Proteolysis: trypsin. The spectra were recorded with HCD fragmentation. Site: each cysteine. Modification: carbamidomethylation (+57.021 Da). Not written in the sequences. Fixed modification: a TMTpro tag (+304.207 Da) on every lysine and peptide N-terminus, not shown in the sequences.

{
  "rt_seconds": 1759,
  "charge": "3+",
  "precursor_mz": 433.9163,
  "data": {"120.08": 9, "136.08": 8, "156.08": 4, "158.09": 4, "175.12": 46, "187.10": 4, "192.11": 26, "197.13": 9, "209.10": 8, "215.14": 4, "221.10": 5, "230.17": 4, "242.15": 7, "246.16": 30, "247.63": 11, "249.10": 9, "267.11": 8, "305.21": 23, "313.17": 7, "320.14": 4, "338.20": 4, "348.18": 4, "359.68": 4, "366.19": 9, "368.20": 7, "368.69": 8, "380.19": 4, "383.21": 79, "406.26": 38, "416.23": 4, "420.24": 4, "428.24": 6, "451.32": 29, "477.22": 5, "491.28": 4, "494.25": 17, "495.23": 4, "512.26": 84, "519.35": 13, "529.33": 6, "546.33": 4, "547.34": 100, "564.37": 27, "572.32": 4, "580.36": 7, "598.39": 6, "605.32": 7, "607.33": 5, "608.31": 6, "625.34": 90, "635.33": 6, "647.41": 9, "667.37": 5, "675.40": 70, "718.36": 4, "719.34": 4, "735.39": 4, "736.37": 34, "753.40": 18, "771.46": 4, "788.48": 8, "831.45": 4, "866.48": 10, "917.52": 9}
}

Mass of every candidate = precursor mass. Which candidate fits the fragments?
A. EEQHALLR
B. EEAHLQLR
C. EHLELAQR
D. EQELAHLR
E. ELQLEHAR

The answer is E, ELQLEHAR. Matched fragment ions of the b and y series: 2 for A, 2 for B, 2 for C, 2 for D and 13 for E.

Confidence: 99%
Annotation:
175.12: y1
246.16: y2
383.21: y3
192.11: y3(2+)
512.26: y4
625.34: y5
313.17: y5(2+)
753.40: y6
866.48: y7
547.34: b2
675.40: b3
788.48: b4
917.52: b5
158.09: y1-NH3
366.19: y3-NH3
494.25: y4-H2O
495.23: y4-NH3
247.63: y4-H2O(2+)
607.33: y5-H2O
608.31: y5-NH3
735.39: y6-H2O
736.37: y6-NH3
368.20: y6-H2O(2+)
368.69: y6-NH3(2+)
529.33: b2-H2O
771.46: b4-NH3
406.26: a1
519.35: a2
647.41: a3
428.24: precursor-NH3(3+)
209.10: internal HA
242.15: internal LQ
249.10: internal EH-H2O
267.11: internal EH
380.19: internal LEH
305.21: cleaved tag